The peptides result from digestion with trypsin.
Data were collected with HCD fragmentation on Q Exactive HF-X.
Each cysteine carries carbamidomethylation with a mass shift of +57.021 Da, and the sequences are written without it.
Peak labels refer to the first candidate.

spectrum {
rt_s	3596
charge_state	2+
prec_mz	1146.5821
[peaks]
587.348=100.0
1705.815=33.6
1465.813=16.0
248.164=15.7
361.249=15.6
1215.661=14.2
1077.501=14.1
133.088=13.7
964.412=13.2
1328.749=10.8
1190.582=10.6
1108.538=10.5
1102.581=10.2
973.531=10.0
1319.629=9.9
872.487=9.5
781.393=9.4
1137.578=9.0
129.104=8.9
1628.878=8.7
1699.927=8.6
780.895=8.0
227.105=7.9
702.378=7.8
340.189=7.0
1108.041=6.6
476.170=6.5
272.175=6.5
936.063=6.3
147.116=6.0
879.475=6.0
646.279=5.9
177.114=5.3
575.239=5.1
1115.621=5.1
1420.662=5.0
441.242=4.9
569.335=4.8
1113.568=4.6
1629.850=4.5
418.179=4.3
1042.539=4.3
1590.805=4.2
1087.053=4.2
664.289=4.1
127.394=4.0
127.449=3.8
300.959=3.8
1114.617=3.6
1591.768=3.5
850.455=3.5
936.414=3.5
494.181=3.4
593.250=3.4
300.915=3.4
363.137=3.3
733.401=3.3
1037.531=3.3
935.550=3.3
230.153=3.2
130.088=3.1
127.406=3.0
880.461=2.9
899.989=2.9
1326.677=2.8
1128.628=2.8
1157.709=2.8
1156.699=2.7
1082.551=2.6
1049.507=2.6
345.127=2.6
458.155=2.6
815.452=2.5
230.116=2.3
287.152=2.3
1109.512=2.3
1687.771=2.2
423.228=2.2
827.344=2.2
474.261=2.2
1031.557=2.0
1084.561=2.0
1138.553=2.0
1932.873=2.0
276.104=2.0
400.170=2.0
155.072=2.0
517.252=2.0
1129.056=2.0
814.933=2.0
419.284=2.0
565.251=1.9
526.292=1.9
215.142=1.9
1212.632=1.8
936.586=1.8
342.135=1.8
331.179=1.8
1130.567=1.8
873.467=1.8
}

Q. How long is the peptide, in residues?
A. It contains 21 residues.

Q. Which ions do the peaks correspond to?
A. [(587.35, "y5"), (1705.82, "b16"), (1465.81, "y13"), (248.16, "y2"), (361.25, "y3"), (1215.66, "y11"), (1077.50, "b10"), (964.41, "b9"), (1328.75, "y12"), (1190.58, "b11"), (1102.58, "y10"), (973.53, "y9"), (1319.63, "b12"), (872.49, "y8"), (1137.58, "precursor-H2O²⁺"), (129.10, "y1-H2O"), (1628.88, "y14"), (1699.93, "y15"), (227.11, "internal-PE"), (702.38, "y6"), (340.19, "internal-PEL"), (476.17, "b5-H2O"), (147.12, "y1"), (646.28, "b7-H2O"), (575.24, "b6-H2O"), (1420.66, "b13"), (441.24, "internal-PELT"), (569.34, "y5-H2O"), (1590.81, "b15"), (664.29, "b7"), (850.46, "y15²⁺"), (936.41, "a9"), (494.18, "b5"), (593.25, "b6"), (363.14, "b4"), (733.40, "y13²⁺"), (1037.53, "y19²⁺"), (230.15, "y2-H2O"), (130.09, "y1-NH3"), (899.99, "y16²⁺"), (1049.51, "a10"), (345.13, "b4-H2O"), (815.45, "y7"), (827.34, "b8"), (1084.56, "y10-H2O"), (276.10, "b3"), (814.93, "y14²⁺"), (565.25, "a6"), (215.14, "internal-LT"), (342.14, "internal-DPE")]

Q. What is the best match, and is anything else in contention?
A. SMGSMVAYHLLETGLDPELTK, probability 0.99

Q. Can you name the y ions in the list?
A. y1, y2, y3, y5, y6, y7, y8, y9, y10, y11, y12, y13, y14, y15, y16 and y19.

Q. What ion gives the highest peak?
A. For m/z 587.348, the assignment is y5: the last 5 residues (PELTK), charge 1+.

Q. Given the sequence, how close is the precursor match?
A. The theoretical value, m/z 1146.5662, yields a relative error of +13.9 ppm.

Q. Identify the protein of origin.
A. Deoxyguanosinetriphosphate triphosphohydrolase (MX635_02410, A0AAW8R726, Carnobacterium divergens), residues 76 to 96 (other genes whose proteins hold it: 1).